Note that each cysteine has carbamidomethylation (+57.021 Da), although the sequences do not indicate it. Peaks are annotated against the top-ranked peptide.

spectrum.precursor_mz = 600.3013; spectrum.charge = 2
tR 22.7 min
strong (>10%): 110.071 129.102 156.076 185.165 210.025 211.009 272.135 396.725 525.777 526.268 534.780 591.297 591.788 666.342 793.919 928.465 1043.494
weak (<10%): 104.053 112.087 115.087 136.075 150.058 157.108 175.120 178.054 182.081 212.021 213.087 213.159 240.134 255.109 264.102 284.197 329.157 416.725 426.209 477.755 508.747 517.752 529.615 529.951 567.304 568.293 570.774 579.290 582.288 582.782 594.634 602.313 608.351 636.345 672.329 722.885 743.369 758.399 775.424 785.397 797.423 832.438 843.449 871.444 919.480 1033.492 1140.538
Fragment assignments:
150.058 → y1 +M
264.102 → y2 +N
871.444 → y8
928.465 → y9 +G
1043.494 → y10 +D
272.135 → b2 +RD
329.157 → b3 +G
426.209 → b4 +P
636.345 → b6 +PL
396.725 → b7^2+ +R
525.777 → b10^2+ +GSN
255.109 → b2-17
775.424 → b7-17
832.438 → b8-17
416.725 → b8-17^2+
919.480 → b9-17
608.351 → a6
591.297 → precursor-18^2+
591.788 → precursor-17^2+
104.053 → immonium M
112.087 → immonium R-17
Leading candidate: RDGPPLRGSNM
Chance of being right: 99%
Other possibilities: -
Monoisotopic mass: 1198.5877 Da; Precursor mass error: +0.3 ppm; Bonds covered: 8 of 10; Species: Homo sapiens; Neutral mass: 1198.588 Da

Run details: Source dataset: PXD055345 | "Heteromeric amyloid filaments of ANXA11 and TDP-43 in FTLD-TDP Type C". This sample is of Homo sapiens origin. Recorded for this sample: material: prefrontal cortex, sarkosyl-insoluble filament extract; clinical group: FTLD-TDP type C; extract: sarkosyl-insoluble, chymotrypsin digest; fraction: 1. Proteins were proteolysed with chymotrypsin. These are HCD spectra acquired on Q Exactive Plus.